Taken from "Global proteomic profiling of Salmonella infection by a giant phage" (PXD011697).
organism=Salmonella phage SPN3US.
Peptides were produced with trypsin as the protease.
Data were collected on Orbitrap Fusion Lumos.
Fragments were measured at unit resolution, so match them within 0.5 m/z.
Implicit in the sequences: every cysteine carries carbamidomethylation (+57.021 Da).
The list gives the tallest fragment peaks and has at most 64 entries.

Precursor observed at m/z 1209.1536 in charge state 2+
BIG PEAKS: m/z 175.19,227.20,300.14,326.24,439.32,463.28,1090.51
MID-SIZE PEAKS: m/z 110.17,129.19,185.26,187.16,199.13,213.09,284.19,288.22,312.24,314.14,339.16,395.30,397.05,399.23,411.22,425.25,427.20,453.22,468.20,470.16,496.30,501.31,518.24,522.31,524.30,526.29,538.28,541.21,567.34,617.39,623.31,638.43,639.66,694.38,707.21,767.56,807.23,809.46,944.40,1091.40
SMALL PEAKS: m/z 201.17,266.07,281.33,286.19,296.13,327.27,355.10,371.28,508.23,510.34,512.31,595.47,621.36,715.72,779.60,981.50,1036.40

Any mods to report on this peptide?
The answer is no.

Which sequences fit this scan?
LLVIVTSTQGEGEPPEEAVALHK
Conf.: very strong
Alternatives: none

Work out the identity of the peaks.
{"imm H": 110.17, "a(2)": 199.13, "b(2)": 227.20, "y(2)-18": 266.07, "y(2)": 284.19, "b(3)": 326.24, "a(4)": 411.22, "b(4)": 439.32, "y(4)": 468.20, "a(5)": 510.34, "b(5)": 538.28, "y(5)": 567.34, "y(6)-17 or b(6)-18": 621.36, "y(6)": 638.43, "y(7)": 767.56, "b(8)-18": 809.46, "y(10)": 1090.51, "y(10)+i": 1091.40}

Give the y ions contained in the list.
y2, y4, y5, y6, y7 and y10.

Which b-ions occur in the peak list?
b2, b3, b4 and b5.

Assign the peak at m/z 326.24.
The ion observed at m/z 326.24 is b(3). It represents the first 3 residues (LLV), charge 1+.